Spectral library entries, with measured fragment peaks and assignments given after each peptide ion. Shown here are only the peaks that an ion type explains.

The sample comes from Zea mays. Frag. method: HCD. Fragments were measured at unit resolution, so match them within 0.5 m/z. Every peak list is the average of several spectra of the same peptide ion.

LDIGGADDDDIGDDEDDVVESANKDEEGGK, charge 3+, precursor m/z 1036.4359
	129.1;21 y(1)-H2O
	201.0;24 a(2)
	229.0;41 b(2)
	261.0;19 y(3)
	390.1;22 y(4)
	519.2;16 y(5)
	634.2;18 y(6)
	876.4;18 y(8)
	947.4;16 y(9)
	960.6;40 y(28)+++
	975.7;16 y(18)++
	1004.6;100 y(19)++
	1061.1;41 y(20)++
	1118.5;22 y(21)++
	1163.5;33 y(11)
	1176.1;25 y(22)++
	1233.6;25 y(23)++
	1262.6;27 y(12)
	1291.1;32 y(24)++
	1326.8;17 y(25)++
	1355.2;28 y(26)++
	1383.8;44 y(27)++
ID confidence: near certain, 99%